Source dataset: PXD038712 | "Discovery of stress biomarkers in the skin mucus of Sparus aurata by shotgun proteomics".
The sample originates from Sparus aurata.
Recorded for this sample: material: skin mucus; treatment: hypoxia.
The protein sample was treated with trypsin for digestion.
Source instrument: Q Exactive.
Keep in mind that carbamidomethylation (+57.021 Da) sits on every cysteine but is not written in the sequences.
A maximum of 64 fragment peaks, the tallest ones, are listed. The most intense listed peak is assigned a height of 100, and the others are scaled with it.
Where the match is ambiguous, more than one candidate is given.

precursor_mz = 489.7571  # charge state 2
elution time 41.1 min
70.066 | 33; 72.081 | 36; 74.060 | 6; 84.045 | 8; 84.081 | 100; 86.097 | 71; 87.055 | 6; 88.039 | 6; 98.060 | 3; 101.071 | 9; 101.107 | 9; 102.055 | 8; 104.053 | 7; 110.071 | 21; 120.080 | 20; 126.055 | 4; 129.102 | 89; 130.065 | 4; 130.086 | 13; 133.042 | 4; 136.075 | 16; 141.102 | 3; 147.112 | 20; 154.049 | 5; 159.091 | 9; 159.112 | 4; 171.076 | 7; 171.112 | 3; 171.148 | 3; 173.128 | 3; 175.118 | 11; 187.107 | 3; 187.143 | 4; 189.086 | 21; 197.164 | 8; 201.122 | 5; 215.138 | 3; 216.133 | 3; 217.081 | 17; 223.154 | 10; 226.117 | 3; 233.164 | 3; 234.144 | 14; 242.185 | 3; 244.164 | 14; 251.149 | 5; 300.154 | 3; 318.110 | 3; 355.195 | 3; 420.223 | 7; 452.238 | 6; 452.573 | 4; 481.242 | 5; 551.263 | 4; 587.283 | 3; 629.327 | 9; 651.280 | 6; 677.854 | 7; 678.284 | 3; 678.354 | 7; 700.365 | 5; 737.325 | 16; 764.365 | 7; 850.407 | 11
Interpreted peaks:
- 147.112: y1
- 234.144: y2
- 420.223: y3
- 551.263: y4
- 737.325: y6
- 850.407: y7
- 242.185: b2
- 129.102: y1-H2O
- 130.086: y1-NH3
- 216.133: y2-H2O
- 101.107: a1
- 481.242: precursor-NH3(2+)
- 300.154: int(LGE)
- 318.110: int(GEM)
- 84.045: immonium E-H2O
- 84.081: immonium K-NH3
- 86.097: immonium L/I
- 102.055: immonium E
- 104.053: immonium M
- 159.091: immonium W
Sequences that fit:
1. KLGEMWSK, 0.99
Modified residues: none
Theoretical neutral mass: 977.5004 Da
Explained intensity: 53%
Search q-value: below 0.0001
Source protein: High mobility group protein B2 (hmgb2b, A0A671UKL0)
Taxon: Sparus aurata
Order not shown by the fragments: G3-E4